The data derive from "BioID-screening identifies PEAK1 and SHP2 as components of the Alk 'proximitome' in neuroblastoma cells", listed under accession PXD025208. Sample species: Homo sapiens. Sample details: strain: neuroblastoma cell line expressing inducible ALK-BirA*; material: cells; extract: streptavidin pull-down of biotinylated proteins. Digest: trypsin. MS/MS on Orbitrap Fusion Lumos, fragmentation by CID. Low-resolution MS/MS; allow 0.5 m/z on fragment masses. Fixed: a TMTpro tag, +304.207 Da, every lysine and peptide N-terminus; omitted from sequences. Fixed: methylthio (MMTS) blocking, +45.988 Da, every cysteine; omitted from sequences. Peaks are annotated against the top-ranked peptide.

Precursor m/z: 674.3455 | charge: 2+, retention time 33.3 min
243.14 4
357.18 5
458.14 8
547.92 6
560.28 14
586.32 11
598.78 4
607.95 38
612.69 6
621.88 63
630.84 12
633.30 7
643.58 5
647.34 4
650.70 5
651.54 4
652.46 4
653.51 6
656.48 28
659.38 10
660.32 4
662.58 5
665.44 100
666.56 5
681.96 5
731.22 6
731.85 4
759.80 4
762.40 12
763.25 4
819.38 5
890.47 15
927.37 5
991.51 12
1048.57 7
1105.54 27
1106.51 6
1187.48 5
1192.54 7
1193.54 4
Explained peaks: y2 = 243.14, y4 = 357.18, y5 = 458.14, y7 = 586.32, b3 = 633.30, b4 = 762.40, b5 = 819.38, b6 = 890.47, b7 = 991.51, b8 = 1048.57, b9 = 1105.54, b10^2 = 621.88, precursor-18^2 = 665.44, b4 isotope = 763.25, b9 isotope = 1106.51
Candidate peptides:
1) SLQEGATGGHS (very strong, 99%)
Theoretical neutral mass: 1346.6751 Da
Precursor mass error: +1.0 ppm
Matched intensity: 59%
Bonds covered: 8 of 10
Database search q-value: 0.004
Protein match: ALK tyrosine kinase receptor (ALK, Q9UM73)
Residues: 895-905
Measured neutral mass: 1346.676 Da